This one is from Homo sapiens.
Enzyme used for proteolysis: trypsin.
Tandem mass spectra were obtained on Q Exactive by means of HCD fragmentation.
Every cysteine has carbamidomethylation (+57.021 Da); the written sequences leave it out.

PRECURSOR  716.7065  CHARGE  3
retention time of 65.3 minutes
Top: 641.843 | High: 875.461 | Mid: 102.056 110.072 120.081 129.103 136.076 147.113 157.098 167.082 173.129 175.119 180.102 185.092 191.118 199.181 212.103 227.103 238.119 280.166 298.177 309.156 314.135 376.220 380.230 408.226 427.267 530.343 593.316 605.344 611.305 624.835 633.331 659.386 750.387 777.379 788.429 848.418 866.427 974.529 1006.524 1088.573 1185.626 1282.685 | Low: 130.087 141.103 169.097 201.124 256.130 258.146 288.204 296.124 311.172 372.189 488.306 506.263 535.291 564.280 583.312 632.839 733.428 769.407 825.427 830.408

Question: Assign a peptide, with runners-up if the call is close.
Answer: {"SPEPSLPSAPPNVSEEK[+114.0429]LR": "secure"}

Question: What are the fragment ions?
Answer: E immonium 102.056, AP-28 internal 141.103, a2 157.098, b2-18 167.082, AP internal 169.097, SL-28 internal 173.129, y1 175.119, b2 185.092, SL internal 201.124, PN internal 212.103, PE internal 227.103, PSA-18 internal 238.119, PSA internal 256.130, PSL-18 internal 280.166, y2 288.204, b3-18 296.124, PSL internal 298.177, PPN internal 309.156, PNV internal 311.172, b3 314.135, EK[+114.0429] internal 372.189, PPNV internal 408.226, y3 530.343, PSAPPN internal 564.280, a6 583.312, y9(2+) 593.316, b6 611.305, y10-18(2+) 632.839, y10-17(2+) 633.331, y10(2+) 641.843, y4 659.386, y13(2+) 769.407, b8-18 777.379, y5 788.429, b9-18 848.418, b9 866.427, y6 875.461, y7 974.529, y8 1088.573, y9 1185.626, y10 1282.685